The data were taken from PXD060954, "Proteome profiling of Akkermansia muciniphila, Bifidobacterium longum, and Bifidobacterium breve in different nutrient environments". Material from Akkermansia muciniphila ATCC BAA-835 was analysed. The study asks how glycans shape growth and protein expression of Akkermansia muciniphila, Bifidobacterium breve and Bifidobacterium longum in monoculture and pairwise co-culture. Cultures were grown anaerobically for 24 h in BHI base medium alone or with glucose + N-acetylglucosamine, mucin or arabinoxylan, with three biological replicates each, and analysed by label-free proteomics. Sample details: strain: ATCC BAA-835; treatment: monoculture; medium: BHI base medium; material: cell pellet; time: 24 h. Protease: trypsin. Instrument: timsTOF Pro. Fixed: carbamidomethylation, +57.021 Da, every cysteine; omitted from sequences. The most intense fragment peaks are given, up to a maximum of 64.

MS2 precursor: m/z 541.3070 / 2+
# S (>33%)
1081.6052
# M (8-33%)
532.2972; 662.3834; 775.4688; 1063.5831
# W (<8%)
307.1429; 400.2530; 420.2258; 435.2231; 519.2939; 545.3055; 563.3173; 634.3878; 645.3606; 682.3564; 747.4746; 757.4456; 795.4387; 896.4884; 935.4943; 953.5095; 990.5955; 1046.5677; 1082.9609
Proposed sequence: KGTLYVICK (almost certain)
Elemental formula: C49H84N12O13S
Share of listed intensity explained: 89%
Bonds covered: 8 of 8
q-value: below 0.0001
Organism: Akkermansia muciniphila
Marked peaks: 307.1429: y2, 400.2530: b4, 420.2258: y3, 435.2231: internal-GTLY, 519.2939: y4, 532.2972: p-H2O(2+), 545.3055: b5-H2O, 563.3173: b5, 634.3878: a6, 645.3606: b6-NH3, 662.3834: b6, 682.3564: y5, 747.4746: a7, 775.4688: b7, 795.4387: y6, 896.4884: y7, 935.4943: b8, 953.5095: y8, 1081.6052: p